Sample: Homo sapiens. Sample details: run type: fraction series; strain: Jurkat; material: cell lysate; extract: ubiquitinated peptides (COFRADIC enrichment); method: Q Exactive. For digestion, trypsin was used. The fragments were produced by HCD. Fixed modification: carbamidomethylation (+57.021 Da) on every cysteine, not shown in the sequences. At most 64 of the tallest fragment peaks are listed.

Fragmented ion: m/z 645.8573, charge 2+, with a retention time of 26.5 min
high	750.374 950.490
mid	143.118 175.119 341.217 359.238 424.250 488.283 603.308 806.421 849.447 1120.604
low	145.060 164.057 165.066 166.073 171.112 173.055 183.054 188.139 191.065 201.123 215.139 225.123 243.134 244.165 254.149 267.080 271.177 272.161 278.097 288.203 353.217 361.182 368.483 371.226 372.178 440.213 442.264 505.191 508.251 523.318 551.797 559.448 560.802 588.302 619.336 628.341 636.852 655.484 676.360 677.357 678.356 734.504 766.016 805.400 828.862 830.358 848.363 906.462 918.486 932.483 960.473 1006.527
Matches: {"GLK(ac)TVFDEAIR": "95%"}
Formula: C58H95N15O18
Precursor mass error: +1.6 ppm
Neutral mass: 1289.700 Da
Labelled peaks: 143.12 a2, 171.11 b2, 175.12 y1, 201.12 internal-TV, 244.17 internal-K(ac)T-CO, 254.15 internal-K(ac)T-H2O, 271.18 y2-NH3, 272.16 internal-K(ac)T, 288.20 y2, 341.22 b3, 353.22 internal-K(ac)TV-H2O, 359.24 y3, 371.23 internal-K(ac)TV, 424.25 b4-H2O, 442.26 b4, 488.28 y4, 523.32 b5-H2O, 551.80 y9-H2O²⁺, 560.80 y9²⁺, 603.31 y5, 636.85 prec-H2O²⁺, 750.37 y6, 849.45 y7, 932.48 b8, 950.49 y8, 1120.60 y9